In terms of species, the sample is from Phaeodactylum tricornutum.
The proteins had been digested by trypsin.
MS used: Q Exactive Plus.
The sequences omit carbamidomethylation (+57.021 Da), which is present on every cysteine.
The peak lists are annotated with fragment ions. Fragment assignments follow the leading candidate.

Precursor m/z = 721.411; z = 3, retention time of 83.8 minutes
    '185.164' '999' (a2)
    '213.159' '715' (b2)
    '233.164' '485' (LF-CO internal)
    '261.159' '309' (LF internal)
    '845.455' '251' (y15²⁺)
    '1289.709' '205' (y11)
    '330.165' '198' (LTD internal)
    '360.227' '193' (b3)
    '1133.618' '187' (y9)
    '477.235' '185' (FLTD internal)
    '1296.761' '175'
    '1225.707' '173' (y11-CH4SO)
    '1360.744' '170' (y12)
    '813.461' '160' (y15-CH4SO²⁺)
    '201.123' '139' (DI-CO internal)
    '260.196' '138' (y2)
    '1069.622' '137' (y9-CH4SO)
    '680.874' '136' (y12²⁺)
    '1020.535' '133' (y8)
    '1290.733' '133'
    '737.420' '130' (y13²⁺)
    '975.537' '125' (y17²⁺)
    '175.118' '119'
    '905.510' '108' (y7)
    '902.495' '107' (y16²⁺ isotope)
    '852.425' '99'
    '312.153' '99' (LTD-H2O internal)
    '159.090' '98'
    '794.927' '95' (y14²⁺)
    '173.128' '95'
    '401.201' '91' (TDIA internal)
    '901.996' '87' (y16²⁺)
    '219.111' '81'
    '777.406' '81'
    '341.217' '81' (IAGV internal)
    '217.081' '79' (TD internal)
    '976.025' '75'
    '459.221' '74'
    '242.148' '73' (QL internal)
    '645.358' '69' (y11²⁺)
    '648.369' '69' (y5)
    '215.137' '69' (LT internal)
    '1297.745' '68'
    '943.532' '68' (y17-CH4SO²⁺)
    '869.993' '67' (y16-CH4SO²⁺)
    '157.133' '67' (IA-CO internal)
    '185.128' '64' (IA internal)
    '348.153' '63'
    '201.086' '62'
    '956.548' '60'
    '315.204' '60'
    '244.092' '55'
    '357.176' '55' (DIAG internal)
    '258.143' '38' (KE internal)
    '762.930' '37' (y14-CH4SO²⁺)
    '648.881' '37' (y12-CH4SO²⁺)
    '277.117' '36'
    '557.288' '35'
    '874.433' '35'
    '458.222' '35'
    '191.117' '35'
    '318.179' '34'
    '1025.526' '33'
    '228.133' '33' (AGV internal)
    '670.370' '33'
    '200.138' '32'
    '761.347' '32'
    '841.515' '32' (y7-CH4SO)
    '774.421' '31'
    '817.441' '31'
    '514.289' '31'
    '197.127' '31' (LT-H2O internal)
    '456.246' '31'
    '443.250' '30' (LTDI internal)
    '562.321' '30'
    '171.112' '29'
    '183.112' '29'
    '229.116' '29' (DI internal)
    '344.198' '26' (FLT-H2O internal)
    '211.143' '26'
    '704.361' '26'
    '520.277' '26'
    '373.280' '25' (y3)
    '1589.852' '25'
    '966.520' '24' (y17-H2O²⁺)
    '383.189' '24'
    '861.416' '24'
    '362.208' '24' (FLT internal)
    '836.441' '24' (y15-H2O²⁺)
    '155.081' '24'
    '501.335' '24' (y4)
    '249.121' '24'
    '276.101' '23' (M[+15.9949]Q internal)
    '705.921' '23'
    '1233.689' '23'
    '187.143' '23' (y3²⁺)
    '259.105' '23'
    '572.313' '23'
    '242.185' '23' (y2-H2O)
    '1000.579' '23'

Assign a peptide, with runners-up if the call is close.
VLFLTDIAGVLDKEM[+15.9949]QLLK
Certainty: high, 99%

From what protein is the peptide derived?
acetylglutamate kinase (PTTT1_LOCUS5746, A0A8J9S0A4), residues 240 to 258.

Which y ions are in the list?
y2, y3, y4, y5, y7, y8, y9, y11, y12, y13, y14, y15, y16 and y17.

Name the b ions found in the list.
b2 and b3.